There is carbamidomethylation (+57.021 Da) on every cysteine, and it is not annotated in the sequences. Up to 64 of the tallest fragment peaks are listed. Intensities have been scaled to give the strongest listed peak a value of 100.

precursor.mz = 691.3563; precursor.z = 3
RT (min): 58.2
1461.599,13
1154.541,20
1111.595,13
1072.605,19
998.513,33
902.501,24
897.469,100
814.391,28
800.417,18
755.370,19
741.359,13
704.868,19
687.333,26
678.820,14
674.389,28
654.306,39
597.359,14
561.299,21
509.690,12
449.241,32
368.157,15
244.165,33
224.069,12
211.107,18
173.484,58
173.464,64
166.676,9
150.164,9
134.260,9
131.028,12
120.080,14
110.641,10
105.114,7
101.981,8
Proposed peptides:
- (+42.01)-SVTNEQLFLTPLAEQDPK (90%)
Mods: acetylation on the N-terminus | Formula: C92H146N22O32 | Calculated mass: 2071.0474 Da | Mass error: -0.1 ppm | Share of listed intensity explained: 45% | Backbone bonds with an ion: 7 of 17 | From protein: Serine hydroxymethyltransferase (shm1, B6JYU6) | Measured neutral mass: 2071.047 Da | Order not fixed by the main ion series: S1-L7, A13-D16, P17-K18
Fragment annotation: 244.165 (y2), 687.333 (y6), 800.417 (y7), 897.469 (y8), 449.241 (y8++), 998.513 (y9), 1111.595 (y10), 814.391 (b7), 211.107 (b2-H2O), 654.306 (int(PLAEQD)), 120.080 (Imm-F)

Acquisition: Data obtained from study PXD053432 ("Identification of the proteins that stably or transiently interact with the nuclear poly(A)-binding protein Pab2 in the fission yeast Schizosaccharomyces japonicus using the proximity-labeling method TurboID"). Sample: Schizosaccharomyces japonicus. Cells lysed in RIPA buffer; biotinylated proteins captured on streptavidin beads, trypsin-digested, desalted on SOLAµ plates; label-free nanoLC-MS/MS (Easy-nLC 1200, 60-min C18 gradient) on Orbitrap Fusion; MaxQuant search. Experimental condition: material: vegetative cells; genotype: parental strain (untagged); treatment: no bait (parental control); extract: streptavidin enrichment of biotinylated proteins. Peptides were generated by digestion with trypsin. For these measurements the instrument was Orbitrap Fusion and fragmentation was done by HCD.